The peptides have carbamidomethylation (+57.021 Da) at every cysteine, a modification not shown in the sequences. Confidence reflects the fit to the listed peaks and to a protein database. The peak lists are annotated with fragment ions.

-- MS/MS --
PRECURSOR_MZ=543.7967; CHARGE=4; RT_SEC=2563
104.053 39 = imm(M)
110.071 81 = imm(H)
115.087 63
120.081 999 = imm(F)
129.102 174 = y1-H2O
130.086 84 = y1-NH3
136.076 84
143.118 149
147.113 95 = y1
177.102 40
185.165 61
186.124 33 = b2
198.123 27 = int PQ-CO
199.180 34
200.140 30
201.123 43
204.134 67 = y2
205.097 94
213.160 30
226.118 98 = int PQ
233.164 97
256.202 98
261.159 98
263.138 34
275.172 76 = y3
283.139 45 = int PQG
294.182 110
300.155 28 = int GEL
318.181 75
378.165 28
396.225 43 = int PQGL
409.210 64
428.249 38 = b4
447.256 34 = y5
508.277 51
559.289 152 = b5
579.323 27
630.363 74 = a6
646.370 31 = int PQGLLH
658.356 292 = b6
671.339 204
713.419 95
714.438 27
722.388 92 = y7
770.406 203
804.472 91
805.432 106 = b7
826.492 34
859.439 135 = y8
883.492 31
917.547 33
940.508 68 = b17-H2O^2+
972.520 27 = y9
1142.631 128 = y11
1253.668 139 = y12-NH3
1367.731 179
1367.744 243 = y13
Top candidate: KGELMVFPQGLLHFQATAGK
Confidence in the match: near certain, 99%
Other possibilities: none close
Formula: C100H158N26O26S
Explained intensity: 61%
Bonds covered: 13 of 19
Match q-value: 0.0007

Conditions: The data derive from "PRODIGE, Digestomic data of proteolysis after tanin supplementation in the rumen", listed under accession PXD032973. organism=Medicago x varia. The study examines how tannin supplementation affects the fate of dietary alfalfa protein along the ruminant digestive tract, using a dynamic in vitro digester under controlled conditions. Peptides and proteins released during digestion were identified by high-resolution LC-MS/MS with label-free quantitation. Peptides from in vitro digestion extracted as in published meat-digestion protocol; identification by high-resolution LC-MS/MS (LTQ Orbitrap Velos, Q Exactive HF), label-free quantitation of peptidomic and proteomic data. The protease used was trypsin.